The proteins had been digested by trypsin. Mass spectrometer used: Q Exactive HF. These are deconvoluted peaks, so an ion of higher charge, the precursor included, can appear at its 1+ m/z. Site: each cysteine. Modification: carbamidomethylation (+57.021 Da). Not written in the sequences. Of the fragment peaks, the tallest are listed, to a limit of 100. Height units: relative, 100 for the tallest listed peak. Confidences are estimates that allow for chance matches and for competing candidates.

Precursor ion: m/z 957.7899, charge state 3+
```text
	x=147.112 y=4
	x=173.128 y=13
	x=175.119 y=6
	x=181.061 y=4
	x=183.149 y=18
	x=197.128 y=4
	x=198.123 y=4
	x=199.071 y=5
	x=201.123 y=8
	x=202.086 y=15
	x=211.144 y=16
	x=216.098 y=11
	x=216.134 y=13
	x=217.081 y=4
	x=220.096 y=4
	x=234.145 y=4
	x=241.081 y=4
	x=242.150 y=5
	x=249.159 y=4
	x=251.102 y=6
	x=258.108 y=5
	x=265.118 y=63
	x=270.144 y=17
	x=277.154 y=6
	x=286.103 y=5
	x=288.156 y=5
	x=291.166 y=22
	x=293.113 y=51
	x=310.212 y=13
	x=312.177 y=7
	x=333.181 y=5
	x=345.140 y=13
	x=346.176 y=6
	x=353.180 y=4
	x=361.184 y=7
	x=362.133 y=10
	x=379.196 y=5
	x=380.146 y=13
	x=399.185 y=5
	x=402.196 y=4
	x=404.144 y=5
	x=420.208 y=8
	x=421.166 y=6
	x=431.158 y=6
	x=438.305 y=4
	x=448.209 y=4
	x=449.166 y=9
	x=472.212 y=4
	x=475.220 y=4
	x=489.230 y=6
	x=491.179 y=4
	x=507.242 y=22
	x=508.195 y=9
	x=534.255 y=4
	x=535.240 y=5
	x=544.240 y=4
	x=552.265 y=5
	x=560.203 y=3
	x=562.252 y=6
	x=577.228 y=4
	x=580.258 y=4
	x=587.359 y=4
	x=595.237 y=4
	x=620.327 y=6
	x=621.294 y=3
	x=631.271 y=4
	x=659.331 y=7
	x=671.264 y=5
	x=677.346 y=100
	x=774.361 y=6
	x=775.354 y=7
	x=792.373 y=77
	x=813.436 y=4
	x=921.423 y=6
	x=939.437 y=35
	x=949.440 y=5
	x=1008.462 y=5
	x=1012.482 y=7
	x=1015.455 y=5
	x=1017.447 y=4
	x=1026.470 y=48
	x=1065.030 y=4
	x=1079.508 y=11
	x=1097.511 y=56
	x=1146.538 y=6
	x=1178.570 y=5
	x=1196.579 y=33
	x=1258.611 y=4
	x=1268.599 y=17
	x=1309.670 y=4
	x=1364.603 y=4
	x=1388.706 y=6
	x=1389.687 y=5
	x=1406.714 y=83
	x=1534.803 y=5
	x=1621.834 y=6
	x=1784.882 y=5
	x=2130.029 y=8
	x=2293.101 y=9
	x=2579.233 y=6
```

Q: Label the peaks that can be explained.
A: y7 = 677.346; y14 = 1406.714; y8 = 792.373; a2 = 265.118; y11 = 1097.511; b2 = 293.113; y10 = 1026.470; y9 = 939.437; y12 = 1196.579; y3 = 291.166; y5 = 507.242; internal-PI-28 = 183.149; internal-SSL-18 = 270.144; internal-PI = 211.144; internal-SL-28 = 173.128; internal-SQE = 345.140; y2-18 = 216.134; b3 = 380.146; internal-PIV = 310.212; y11-18 = 1079.508; internal-SQ = 216.098; b3-18 = 362.133; b4-18 = 449.166; internal-SL = 201.123; y4 = 420.208; y7-18 = 659.331; y8-17 = 775.354; internal-YSK-18 = 361.184; internal-LY = 277.154; b5-18 = 562.252; y9-18 = 921.423; y6 = 620.327; y14-18 = 1388.706; internal-YS = 251.102; y16 = 1621.834; y8-18 = 774.361; y24 = 2579.233; y5-18 = 489.230; y21^2 = 1146.538; y12-18 = 1178.570; y17 = 1784.882; y14-17 = 1389.687; y10-18 = 1008.462; a5 = 552.265; internal-SSL = 288.156; y15 = 1534.803; internal-YSK = 379.196; internal-QE = 258.108; internal-ES-18 = 199.071; y2 = 234.145; y4-18 = 402.196; y1 = 147.112; internal-LY-28 = 249.159; y20^2 = 1065.030; internal-ES = 217.081; internal-KPIV = 438.305; y13 = 1309.670; b5 = 580.258

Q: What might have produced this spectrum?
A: YESSLYSQEYSKPIVASFN(deam)GLSEGSK (near certain)

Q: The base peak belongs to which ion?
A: m/z 677.346 is labelled y7, which refers to the last 7 residues (GLSEGSK), charge 1+.